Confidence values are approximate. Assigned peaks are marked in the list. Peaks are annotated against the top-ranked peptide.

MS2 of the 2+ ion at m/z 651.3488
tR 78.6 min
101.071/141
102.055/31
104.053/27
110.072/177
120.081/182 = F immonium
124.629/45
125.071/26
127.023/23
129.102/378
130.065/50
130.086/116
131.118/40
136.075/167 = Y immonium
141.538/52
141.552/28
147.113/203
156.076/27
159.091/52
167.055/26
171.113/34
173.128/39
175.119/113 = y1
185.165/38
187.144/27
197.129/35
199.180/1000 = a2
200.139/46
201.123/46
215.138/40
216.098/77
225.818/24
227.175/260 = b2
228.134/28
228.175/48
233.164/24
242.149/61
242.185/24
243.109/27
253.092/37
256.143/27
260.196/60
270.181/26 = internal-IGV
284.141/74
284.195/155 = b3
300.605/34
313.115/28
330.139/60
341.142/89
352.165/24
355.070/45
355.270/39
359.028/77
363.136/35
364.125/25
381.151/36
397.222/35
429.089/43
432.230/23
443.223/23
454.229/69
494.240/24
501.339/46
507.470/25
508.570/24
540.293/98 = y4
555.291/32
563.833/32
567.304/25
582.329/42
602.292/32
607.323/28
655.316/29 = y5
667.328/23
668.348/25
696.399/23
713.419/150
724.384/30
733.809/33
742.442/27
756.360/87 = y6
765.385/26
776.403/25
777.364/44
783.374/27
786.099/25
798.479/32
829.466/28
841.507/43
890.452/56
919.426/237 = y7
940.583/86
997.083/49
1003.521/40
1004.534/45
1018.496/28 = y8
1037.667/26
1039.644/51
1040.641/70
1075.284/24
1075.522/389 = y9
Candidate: LIGVYTDFAFR
Estimated probability: 0.99
Mods: none | Chemical formula: C63H92N14O16 | Theoretical neutral mass: 1300.6816 Da | Precursor mass error: +1.1 ppm | Bond coverage: 7 of 10 | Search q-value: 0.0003 | From protein: Polynucleotide 5'-hydroxyl-kinase NOL9 (NOL9, Q5SY16) | Position in protein: 496-506 | Taxon: Homo sapiens

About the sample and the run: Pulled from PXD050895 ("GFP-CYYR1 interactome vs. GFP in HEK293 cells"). Species: Homo sapiens. Cleavage enzyme: trypsin. Instrument: Q Exactive HF-X (fragmentation by HCD).